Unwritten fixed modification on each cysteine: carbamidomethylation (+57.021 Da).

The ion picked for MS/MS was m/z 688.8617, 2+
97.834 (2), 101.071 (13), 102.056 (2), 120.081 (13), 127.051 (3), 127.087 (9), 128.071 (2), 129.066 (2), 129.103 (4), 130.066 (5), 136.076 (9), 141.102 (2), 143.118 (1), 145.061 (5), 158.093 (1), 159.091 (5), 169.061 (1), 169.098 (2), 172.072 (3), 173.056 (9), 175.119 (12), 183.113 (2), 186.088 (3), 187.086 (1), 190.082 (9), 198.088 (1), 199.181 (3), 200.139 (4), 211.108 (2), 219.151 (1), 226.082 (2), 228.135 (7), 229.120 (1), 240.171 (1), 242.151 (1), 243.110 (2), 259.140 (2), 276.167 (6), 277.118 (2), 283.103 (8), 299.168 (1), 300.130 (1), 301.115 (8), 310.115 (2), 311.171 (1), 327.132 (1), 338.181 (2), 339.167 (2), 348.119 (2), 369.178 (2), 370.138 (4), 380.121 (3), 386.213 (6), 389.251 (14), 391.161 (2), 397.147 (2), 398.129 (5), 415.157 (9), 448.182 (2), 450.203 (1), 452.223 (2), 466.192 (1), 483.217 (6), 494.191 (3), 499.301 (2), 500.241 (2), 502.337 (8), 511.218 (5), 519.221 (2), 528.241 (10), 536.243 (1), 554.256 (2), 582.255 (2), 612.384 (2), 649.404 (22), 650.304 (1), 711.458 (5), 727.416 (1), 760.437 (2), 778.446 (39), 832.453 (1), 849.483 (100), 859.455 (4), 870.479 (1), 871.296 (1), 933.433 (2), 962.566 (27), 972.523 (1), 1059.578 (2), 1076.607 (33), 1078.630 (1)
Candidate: DGQNLAEFILTR
Certainty: 99%
Modifications: none; Elemental formula: C60H97N17O20; Theoretical neutral mass: 1375.7096 Da; Share of listed intensity explained: 72%; Bonds covered: 10 of 11
Ion assignments: y1 (175.12); y2 (276.17); y3 (389.25); y4 (502.34); y5 (649.40); y6 (778.45); y7 (849.48); y8 (962.57); y9 (1076.61); b2 (173.06); b3 (301.12); b4 (415.16); b5 (528.24); y1-NH3 (158.09); y2-NH3 (259.14); y6-H2O (760.44); y7-NH3 (832.45); y9-NH3 (1059.58); b3-H2O (283.10); b4-H2O (397.15); b4-NH3 (398.13); b5-NH3 (511.22); b6-NH3 (582.26); a2 (145.06); int GQ (186.09); int NL-CO (200.14); int NL (228.14); int QN (243.11); int EF (277.12); int GQN (300.13); imm. Q (101.07); imm. E (102.06); imm. F (120.08)

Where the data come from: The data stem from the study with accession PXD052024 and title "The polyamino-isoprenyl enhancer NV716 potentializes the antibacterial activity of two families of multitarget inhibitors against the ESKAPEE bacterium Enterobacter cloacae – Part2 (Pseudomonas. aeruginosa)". The sample was taken from Pseudomonas aeruginosa BWHPSA046. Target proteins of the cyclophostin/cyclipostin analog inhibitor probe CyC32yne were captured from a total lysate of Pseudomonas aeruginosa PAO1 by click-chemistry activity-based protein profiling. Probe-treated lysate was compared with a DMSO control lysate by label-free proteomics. Conditions of this sample: strain: PAO1; material: total cell lysate; extract: streptavidin enrichment of desthiobiotin-clicked proteins. Proteins were subjected to digestion with trypsin. Data were collected on Q Exactive Plus. Fragments with a clear isotope pattern were recalculated as singly charged ions.